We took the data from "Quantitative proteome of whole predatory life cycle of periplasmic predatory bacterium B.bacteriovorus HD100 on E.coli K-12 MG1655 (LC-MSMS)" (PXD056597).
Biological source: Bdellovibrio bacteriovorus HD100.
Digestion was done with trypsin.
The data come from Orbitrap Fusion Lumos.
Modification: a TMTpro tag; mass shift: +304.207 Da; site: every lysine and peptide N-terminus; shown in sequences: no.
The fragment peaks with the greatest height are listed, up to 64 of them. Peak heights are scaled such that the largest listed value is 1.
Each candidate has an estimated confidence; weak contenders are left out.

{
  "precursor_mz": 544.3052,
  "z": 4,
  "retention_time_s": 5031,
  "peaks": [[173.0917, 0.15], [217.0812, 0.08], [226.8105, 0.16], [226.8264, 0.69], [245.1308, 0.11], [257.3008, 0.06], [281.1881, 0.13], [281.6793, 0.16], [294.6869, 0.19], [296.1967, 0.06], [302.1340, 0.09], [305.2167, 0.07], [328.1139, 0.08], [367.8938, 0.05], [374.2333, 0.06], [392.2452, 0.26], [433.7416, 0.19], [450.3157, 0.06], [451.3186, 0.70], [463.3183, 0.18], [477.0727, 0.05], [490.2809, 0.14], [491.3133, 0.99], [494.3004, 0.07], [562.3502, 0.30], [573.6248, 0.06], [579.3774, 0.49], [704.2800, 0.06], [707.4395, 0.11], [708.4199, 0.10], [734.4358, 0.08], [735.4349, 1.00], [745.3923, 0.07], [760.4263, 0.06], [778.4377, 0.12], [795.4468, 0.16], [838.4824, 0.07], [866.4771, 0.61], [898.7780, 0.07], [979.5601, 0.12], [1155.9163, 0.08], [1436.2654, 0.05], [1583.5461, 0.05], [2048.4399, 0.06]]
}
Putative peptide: SVPFMLVTAESEQK 99%
Error: -1.5 ppm | Explained intensity: 67% | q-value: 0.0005 | Protein: Chemotaxis protein CheY (cheY, Q6MM23) | Residues: 98-111 | Species: Bdellovibrio bacteriovorus | Precursor neutral mass: 2173.192 Da | Order not fixed by the main ion series: P3-F4, V7-E10
Explained peaks: b4 (735.43) | b2 (491.31) | y1 (451.32) | b5 (866.48) | y2 (579.38) | y2-NH3 (562.35) | b1 (392.25) | a2 (463.32) | y2-NH3²⁺ (281.68) | y4 (795.45) | internal TA (173.09) | b6 (979.56) | a4 (707.44) | internal ML (245.13) | y3 (708.42) | internal TAE (302.13) | internal ES (217.08) | a5 (838.48)